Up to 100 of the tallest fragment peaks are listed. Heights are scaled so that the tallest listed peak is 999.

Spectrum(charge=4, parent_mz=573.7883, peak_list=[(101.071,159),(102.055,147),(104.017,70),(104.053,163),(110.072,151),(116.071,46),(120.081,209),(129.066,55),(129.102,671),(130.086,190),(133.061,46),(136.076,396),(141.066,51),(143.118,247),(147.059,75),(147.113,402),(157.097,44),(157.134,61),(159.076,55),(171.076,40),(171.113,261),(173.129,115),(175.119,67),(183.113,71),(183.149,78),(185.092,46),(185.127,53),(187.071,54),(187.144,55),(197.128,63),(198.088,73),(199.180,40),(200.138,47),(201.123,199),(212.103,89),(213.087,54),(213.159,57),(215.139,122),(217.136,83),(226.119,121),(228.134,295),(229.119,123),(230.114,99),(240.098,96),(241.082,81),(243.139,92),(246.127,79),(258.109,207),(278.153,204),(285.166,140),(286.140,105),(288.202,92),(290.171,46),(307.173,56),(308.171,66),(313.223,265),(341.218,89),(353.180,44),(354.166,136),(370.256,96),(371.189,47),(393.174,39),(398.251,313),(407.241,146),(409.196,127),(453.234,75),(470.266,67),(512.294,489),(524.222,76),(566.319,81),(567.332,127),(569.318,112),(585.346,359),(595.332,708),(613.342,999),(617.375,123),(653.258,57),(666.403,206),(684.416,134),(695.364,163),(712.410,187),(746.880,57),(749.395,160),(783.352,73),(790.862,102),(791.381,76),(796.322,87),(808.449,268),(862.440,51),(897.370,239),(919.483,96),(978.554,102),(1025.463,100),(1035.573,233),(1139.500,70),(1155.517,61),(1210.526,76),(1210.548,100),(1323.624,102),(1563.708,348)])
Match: RAGINTVQELANKTE[Methyl]EDMMK
Assignment confidence: fair
Other contenders: RAGINTVQELANKTEE[Methyl]DMMK - speculative
Species: Bacillus subtilis
Peak labels, assuming the first: b(6) (613.342), b(6)-H2O (595.332), y(1)-H2O (129.102), b(5) (512.294), y(1) (147.113), a(6) (585.346), y(13)-NH3 (1563.708), b(4) (398.251), y(7) (897.370), y(2) (278.153), y(1)-NH3 (130.086), b(7) (712.410), immonium M (104.053), immonium Q (101.071), immonium E (102.055), b(3) (285.166), a(7) (684.416), y(3) (409.196), y(13) 2+ (790.862), y(11) (1323.624), y(8) (1025.463), y(10) (1210.548), a(4) (370.256), y(6) (796.322), y(4) (524.222), y(9) (1139.500), y(5) (653.258), b(6) 2+ (307.173)

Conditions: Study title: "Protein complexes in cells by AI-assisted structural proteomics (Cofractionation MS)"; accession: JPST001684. Sample source (organism): Bacillus subtilis subsp. subtilis str. 168. Experimental condition: strain: 168. Cleaved with trypsin. Instrument: Q Exactive.